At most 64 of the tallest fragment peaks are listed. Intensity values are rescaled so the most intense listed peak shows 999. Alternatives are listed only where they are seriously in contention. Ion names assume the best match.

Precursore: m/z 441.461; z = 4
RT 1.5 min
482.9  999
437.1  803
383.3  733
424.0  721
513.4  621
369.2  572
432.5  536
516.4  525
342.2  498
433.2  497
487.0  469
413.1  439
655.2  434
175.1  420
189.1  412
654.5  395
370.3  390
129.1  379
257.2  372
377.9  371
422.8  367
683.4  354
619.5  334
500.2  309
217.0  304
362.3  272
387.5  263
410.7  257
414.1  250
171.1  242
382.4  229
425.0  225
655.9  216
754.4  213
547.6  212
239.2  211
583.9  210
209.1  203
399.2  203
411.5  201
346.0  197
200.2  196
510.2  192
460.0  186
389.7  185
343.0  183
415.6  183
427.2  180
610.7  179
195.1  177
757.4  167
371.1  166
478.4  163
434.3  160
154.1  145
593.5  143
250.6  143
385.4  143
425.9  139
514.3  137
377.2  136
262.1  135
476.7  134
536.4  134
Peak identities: 175.1 -> y1 +R | 262.1 -> y2 +S | 399.2 -> y3 +H | 500.2 -> y4 +T | 757.4 -> y6 +EK | 487.0 -> y8^2 +SQ | 583.9 -> y10^2 +GH | 619.5 -> y11^2 +A | 655.2 -> y12^2 +A | 482.9 -> y13^3 +H | 516.4 -> y14^3 +T | 217.0 -> b2 +SE | 189.1 -> a2
Best match: SETHAAGHSQEKTHSR - near certain, 99%
Mods: none
Backbone bonds with an ion: 11 of 15
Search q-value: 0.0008
From protein: Secretogranin-1 (CHGB, P05060)
Position in protein: 217-232
Protein's organism: Homo sapiens
Observed mass: 1761.815 Da
Stretches of unproven order: S1-E2, G7-H8, S9-Q10, E11-K12

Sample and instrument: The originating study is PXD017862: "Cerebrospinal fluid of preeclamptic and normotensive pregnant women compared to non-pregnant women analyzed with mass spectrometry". The sample was obtained from Homo sapiens. Conditions of this sample: material: cerebrospinal fluid. Enzyme: trypsin. Fragment spectra were generated by HCD and measured on Orbitrap Fusion Lumos. Expect fragment mass errors of up to 0.5 m/z.